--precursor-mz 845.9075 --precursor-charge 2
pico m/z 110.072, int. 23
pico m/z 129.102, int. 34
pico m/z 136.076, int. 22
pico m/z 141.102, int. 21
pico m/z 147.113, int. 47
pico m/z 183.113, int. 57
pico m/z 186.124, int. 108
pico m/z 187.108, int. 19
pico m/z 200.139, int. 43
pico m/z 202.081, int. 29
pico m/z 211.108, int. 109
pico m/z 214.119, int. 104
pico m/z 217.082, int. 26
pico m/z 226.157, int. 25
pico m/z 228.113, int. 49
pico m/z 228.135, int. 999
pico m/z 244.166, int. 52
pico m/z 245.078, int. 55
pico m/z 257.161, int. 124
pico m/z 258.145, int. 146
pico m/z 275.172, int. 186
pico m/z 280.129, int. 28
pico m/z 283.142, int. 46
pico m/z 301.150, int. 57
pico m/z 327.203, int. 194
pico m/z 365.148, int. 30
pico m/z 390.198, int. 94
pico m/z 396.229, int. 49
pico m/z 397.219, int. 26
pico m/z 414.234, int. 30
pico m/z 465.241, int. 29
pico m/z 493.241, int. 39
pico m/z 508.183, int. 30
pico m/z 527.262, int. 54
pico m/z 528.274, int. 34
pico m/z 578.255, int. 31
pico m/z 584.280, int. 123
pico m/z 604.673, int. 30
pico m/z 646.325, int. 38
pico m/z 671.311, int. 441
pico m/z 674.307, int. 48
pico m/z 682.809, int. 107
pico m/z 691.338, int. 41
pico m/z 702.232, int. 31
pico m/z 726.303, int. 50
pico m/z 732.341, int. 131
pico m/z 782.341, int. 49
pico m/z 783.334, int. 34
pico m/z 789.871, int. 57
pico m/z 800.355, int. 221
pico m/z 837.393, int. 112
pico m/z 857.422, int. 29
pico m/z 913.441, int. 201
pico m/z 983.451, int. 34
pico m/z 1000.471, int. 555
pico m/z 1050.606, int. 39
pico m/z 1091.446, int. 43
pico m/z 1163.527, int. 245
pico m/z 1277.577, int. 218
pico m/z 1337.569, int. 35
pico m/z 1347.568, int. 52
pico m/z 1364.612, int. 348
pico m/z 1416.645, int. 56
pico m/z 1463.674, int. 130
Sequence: INVSNYSLESGHDQK
Confidence in the match: secure
Lower-ranked matches: none found
Elemental formula: C71H111N21O27
Monoisotopic mass: 1689.7958 Da
Mass error: +2.7 ppm
Bond coverage: 13 of 14
Species: Homo sapiens
Stretches of unproven order: I1-N2
Marked peaks: 228.135: b2; 1000.471: y9; 671.311: y6; 1364.612: y12; 1163.527: y10; 800.355: y7; 1277.577: y11; 913.441: y8; 327.203: b3; 275.172: y2; 258.145: y2-NH3; 732.341: y13 2+; 1463.674: y13; 257.161: y2-H2O; 584.280: y5; 837.393: p-NH3 2+; 211.108: b2-NH3; 186.124: int. NV-CO; 682.809: y12 2+; 214.119: int. NV; 390.198: y3; 301.150: int. NVS; 1416.645: b13; 527.262: y4; 782.341: y7-H2O; 396.229: b4-H2O; 147.113: y1; 283.142: int. NVS-H2O; 200.139: a2; 691.338: b6; 783.334: y7-NH3; 129.102: y1-H2O; 528.274: b5; 983.451: y9-NH3; 414.234: b4; 365.148: int. SNY; 202.081: int. SN; 217.082: int. ES; 110.072: immonium H; 136.076: immonium Y; 187.108: int. VS

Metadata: The sample material stems from Homo sapiens. Fragmentation mode: HCD.